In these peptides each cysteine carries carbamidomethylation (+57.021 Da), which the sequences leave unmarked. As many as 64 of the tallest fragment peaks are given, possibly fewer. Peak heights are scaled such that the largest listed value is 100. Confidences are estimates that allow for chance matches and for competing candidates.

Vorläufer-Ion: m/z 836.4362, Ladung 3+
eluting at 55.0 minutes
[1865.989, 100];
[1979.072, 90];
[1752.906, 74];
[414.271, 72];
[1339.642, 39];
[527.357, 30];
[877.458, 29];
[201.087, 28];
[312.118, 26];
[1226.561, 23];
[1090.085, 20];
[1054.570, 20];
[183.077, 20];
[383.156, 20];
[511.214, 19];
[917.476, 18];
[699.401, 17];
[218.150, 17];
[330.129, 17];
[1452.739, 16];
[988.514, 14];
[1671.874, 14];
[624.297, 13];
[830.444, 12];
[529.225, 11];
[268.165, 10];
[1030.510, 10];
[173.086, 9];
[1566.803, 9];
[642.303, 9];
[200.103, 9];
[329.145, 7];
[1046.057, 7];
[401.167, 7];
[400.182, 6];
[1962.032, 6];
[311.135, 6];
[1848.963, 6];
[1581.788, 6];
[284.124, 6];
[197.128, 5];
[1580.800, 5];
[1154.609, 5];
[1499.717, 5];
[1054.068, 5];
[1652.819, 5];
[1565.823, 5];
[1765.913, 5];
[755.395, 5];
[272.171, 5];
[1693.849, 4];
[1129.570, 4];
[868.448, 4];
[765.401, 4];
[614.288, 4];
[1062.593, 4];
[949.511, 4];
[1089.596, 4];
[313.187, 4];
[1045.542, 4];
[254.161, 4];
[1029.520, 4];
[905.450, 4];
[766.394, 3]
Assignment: EAEAQILPRPNATQASMGDIPVAK (prob. 0.99)
PTMs: none
Elemental formula: C107H179N31O36S
Bonds covered: 13 of 23
Taxon: Sordaria macrospora
Peak annotations:
183.077 b2-H2O+
197.128 int(PV)
200.103 int(AQ)
201.087 b2+
218.150 y2+
254.161 int(PR)
268.165 int(PVA)
311.135 int(EAQ-H2O)
312.118 b3-H2O+
313.187 int(AQI)
329.145 int(EAQ)
330.129 b3+
383.156 b4-H2O+
400.182 int(AEAQ)
401.167 b4+
414.271 y4+
511.214 b5-H2O+
527.357 y5+
529.225 b5+
624.297 b6-H2O+
642.303 b6+
699.401 y7+
755.395 b7+
830.444 y8+
868.448 y17-NH3++
917.476 y9+
988.514 y10+
1054.068 y20++
1089.596 y21++
1752.906 y17+
1848.963 y18-NH3+
1865.989 y18+
1962.032 y19-NH3+
1979.072 y19+

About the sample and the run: The biological source of the sample is Sordaria macrospora. The sample: strain: R19027 (wild type); genotype: wild type; genome: PRJNA391581; material: mycelium; time: 7 days; medium: BMM liquid medium; method: trypsin digestion, pH 8. Cleaved with trypsin.